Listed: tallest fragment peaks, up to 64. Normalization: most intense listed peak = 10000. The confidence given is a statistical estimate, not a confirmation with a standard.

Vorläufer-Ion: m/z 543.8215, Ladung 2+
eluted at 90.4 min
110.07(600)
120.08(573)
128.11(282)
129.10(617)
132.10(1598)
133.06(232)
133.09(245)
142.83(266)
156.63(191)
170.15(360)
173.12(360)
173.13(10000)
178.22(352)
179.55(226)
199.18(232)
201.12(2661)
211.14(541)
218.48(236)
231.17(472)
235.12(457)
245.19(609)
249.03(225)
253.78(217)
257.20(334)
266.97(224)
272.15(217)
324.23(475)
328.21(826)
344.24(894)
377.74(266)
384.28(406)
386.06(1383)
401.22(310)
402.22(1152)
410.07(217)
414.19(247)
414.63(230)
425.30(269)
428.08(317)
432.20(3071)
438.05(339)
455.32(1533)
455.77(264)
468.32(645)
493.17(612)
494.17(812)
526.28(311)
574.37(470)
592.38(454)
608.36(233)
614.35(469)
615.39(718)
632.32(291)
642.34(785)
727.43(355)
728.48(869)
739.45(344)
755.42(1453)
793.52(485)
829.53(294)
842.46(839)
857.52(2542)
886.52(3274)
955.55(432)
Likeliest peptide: TVFFHPLLI
Confidence: 99%
Could also be: none in contention
Monoisotopic mass: 1085.6274 Da
Error: +1.0 ppm
Bond coverage: 6 of 8
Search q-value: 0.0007
Protein's organism: Homo sapiens
Neutral mass: 1085.628 Da
Peak identities: 132.10 -> y_1, 245.19 -> y_2, 455.32 -> y_4, 592.38 -> y_5, 739.45 -> y_6, 886.52 -> y_7, 201.12 -> b_2, 632.32 -> b_5, 842.46 -> b_7, 955.55 -> b_8, 173.13 -> a_2, 211.14 -> internal-PL, 235.12 -> internal-HP, 324.23 -> internal-PLL, 432.20 -> internal-FFH, 110.07 -> immonium H, 120.08 -> immonium F

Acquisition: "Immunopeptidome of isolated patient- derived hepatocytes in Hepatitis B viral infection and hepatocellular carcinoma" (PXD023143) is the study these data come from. The material is from Homo sapiens. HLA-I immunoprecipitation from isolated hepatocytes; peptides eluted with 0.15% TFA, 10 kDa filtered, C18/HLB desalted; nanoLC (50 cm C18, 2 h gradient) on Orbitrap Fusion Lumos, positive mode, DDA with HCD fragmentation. Conditions of this sample: extract: HLA-I bound peptides (immunoprecipitation). No protease step here; the peptides were measured undigested. Fragmentation by HCD; spectra measured on Orbitrap Fusion Lumos.